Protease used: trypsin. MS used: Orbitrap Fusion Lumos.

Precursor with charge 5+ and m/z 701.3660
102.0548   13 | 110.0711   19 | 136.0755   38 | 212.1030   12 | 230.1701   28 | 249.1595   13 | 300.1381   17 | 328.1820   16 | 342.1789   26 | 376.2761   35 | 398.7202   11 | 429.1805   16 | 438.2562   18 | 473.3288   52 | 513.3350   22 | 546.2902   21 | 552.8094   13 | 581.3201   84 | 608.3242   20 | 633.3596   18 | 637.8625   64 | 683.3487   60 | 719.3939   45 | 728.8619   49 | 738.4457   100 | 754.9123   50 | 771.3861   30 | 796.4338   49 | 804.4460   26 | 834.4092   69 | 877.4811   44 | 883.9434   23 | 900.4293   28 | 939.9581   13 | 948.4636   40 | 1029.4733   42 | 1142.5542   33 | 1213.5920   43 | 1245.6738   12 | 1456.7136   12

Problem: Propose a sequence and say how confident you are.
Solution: AYGSYEELAK(tmt)DPNVEVAYIGTQHPQHK(tmt) [99%]

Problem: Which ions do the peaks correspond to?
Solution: 738.4457 -> y(4), 581.3201 -> y(8)(2+), 834.4092 -> b(13)(2+), 637.8625 -> y(9)(2+), 754.9123 -> y(11)(2+), 728.8619 -> b(11)(2+), 719.3939 -> y(10)(2+), 948.4636 -> b(15)(2+), 136.0755 -> imm(Y), 376.2761 -> y(1), 230.1701 -> cleaved tag, 804.4460 -> y(12)(2+), 883.9434 -> b(14)(2+), 513.3350 -> y(2), 110.0711 -> imm(H), 438.2562 -> y(5)(2+), 102.0548 -> imm(E), 552.8094 -> y(7)(2+), 939.9581 -> b(15)-NH3(2+), 212.1030 -> int(PN), 1456.7136 -> b(11)

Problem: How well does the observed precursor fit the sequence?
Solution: The calculated m/z equals 701.3660; accordingly, the error equals +0.1 ppm.

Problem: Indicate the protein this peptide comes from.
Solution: Trans-1,2-dihydrobenzene-1,2-diol dehydrogenase (BAX, A0ABI7Y9R1), residues 54 to 80.

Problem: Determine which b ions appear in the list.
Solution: b11, b13, b14 and b15.